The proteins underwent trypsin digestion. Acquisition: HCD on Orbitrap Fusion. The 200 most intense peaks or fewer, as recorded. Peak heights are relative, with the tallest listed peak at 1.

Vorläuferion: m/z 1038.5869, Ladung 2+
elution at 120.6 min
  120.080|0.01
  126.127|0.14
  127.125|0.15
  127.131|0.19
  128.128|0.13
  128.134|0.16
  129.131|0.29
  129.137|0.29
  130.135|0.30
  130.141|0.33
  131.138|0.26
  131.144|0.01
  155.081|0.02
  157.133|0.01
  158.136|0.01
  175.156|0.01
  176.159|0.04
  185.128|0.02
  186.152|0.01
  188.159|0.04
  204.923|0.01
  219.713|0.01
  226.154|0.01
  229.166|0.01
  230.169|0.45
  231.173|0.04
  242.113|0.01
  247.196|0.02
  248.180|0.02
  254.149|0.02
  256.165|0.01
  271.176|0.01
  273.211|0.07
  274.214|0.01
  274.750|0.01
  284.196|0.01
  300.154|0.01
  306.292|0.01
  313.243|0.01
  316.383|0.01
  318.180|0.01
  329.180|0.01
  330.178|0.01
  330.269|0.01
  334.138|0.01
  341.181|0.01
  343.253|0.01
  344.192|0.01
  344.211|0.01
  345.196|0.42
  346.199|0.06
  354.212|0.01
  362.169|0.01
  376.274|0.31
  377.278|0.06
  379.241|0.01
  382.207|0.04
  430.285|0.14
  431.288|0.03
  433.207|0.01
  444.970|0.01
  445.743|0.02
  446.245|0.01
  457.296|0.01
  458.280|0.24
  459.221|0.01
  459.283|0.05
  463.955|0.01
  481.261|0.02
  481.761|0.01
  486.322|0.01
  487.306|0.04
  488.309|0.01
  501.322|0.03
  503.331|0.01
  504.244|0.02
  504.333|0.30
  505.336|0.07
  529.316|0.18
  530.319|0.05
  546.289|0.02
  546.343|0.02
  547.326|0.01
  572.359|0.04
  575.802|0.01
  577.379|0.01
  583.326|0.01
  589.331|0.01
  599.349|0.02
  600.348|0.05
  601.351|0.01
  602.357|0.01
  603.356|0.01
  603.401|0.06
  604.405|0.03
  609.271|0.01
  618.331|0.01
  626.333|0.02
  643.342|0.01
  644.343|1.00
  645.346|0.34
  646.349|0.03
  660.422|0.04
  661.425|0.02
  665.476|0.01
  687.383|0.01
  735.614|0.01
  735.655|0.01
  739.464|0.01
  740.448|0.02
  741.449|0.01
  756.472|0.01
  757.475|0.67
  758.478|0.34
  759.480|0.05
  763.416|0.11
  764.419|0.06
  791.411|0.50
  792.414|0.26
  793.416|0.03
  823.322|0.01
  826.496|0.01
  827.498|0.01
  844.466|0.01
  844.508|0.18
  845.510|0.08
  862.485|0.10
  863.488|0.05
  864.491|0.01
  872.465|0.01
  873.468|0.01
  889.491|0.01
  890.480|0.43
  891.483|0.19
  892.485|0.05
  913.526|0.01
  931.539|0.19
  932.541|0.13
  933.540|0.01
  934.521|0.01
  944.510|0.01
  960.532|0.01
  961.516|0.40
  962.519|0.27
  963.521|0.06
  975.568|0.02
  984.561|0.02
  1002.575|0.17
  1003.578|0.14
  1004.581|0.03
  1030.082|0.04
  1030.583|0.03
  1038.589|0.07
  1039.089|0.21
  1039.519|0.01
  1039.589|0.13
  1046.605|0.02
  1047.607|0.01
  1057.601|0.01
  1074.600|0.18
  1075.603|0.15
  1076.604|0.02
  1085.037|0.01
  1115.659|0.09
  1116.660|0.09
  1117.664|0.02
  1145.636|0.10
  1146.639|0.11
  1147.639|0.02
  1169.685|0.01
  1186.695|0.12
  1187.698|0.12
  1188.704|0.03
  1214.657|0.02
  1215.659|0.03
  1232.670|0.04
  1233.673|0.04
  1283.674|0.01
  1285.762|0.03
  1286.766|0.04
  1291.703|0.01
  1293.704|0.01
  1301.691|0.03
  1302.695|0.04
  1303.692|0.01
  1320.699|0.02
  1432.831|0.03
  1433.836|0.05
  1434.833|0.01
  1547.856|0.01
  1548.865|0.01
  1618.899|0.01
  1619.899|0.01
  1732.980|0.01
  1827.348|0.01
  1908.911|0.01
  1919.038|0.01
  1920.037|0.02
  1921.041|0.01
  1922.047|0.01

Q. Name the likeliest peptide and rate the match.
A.
* (tmt)-DIADFVALASSPGVQK(tmt), probability 99%

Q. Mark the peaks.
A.
ion	m/z
b4	644.343
y5	757.475
b5	791.411
tag ion	230.169
b6	890.480
b1	345.196
b7	961.516
y5 M+1	758.478
b4 M+1	645.346
reporter	130.141
y1	376.274
reporter	130.135
y2	504.333
reporter	129.131
reporter	129.137
b7 M+1	962.519
b5 M+1	792.414
reporter	131.138
b2	458.280
b6 M+1	891.483
y7	931.539
reporter	127.131
b3	529.316
b8	1074.600
y6	844.508
y8	1002.575
reporter	128.134
b8 M+1	1075.603
reporter	127.125
a2	430.285
reporter	126.127
y8 M+1	1003.578
y7 M+1	932.541
reporter	128.128
y10	1186.695
y10 M+1	1187.698
a5	763.416
b9 M+1	1146.639
b9	1145.636
a6	862.485
y9 M+1	1116.660
y9	1115.659
y6 M+1	845.510
y2 M+1	505.336
precursor++	1038.589
b1 M+1	346.199
b7 M+2	963.521
y1 M+1	377.278
a5 M+1	764.419
y3	603.401
b6 M+2	892.485
y12 M+1	1433.836
y5 M+2	759.480
a6 M+1	863.488
b2 M+1	459.283
b3 M+1	530.319
y11 M+1	1286.766
tag ion M+1	231.173
y4	660.422
y2-NH3	487.306
b10 M+1	1233.673
PGVQ internal	382.207
b11-H2O M+1	1302.695
b10	1232.670
precursor-NH3++	1030.082
y10 M+2	1188.704
a3	501.322
y12	1432.831
b10-H2O M+1	1215.659
y11	1285.762
a2 M+1	431.288
precursor-NH3++ M+1	1030.583
b5 M+2	793.416
b4 M+2	646.349
y8 M+2	1004.581
y3 M+1	604.405
b11-H2O	1301.691
y9 M+2	1117.664
a8	1046.605
y4 M+1	661.425
b8 M+2	1076.604
b10-H2O	1214.657
PGV internal	254.149
PG internal	155.081
y5-NH3	740.448
y8-H2O	984.561
b9 M+2	1147.639
b4-H2O	626.333
IA internal	185.128
y7-H2O	913.526
y5-NH3 M+1	741.449
Imm-F	120.080
y7 M+2	933.540
SPGV internal	341.181
ADFV internal	433.207
y14 M+1	1619.899
y6-H2O	826.496
y13 M+1	1548.865
y14	1618.899
DFV internal	362.169
ADF internal	334.138
SPG internal	242.113
y12 M+2	1434.833
IAD internal	300.154
a6 M+2	864.491
a8 M+1	1047.607
reporter	131.144
b6-H2O	872.465
y13	1547.856
FVA internal	318.180
b6-H2O M+1	873.468
y2-H2O	486.322
y6-H2O M+1	827.498
b11-H2O M+2	1303.692
ALA internal	256.165
IA-CO internal	157.133
VAL internal	284.196
y2-NH3 M+1	488.309

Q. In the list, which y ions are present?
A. y1, y2, y3, y4, y5, y6, y7, y8, y9, y10, y11, y12, y13 and y14.

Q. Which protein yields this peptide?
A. Enoyl-CoA delta isomerase 1, mitochondrial (Dmel\CG4594, Q9VL67), residues 250 to 265.

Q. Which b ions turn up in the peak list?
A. b1, b2, b3, b4, b5, b6, b7, b8, b9 and b10.

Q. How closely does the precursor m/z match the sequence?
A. Referenced to the computed m/z of 1038.5907, the error is -3.7 ppm.